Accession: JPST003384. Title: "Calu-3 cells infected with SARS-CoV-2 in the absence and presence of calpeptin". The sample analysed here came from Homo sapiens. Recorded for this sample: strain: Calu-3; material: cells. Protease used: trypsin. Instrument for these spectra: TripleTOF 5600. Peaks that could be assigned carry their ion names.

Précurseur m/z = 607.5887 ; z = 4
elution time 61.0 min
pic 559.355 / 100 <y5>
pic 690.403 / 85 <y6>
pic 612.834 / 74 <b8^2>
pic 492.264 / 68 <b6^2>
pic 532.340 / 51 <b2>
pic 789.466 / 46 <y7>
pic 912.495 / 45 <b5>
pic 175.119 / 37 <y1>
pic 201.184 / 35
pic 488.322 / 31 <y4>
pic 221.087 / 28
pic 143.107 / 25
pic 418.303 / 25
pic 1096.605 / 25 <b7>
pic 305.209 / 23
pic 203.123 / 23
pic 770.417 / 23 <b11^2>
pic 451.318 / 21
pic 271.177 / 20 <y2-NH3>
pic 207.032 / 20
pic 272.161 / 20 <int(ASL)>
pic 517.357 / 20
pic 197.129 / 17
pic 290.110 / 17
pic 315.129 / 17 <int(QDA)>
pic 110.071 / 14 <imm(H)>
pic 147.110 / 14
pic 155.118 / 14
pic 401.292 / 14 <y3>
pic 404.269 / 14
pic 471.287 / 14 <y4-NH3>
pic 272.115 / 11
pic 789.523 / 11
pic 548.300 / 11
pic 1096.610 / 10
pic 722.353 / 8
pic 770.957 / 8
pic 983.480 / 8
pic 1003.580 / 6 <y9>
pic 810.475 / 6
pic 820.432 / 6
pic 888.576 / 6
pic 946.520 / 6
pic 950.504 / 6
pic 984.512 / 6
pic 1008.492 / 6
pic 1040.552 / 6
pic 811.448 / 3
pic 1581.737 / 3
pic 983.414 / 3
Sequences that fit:
1. [iTRAQ8plex]-VQHQDALQISDVVMASLLR [0.99]
Intensity explained: 62% | Bond coverage: 13 of 18 | Precursor neutral mass: 2426.326 Da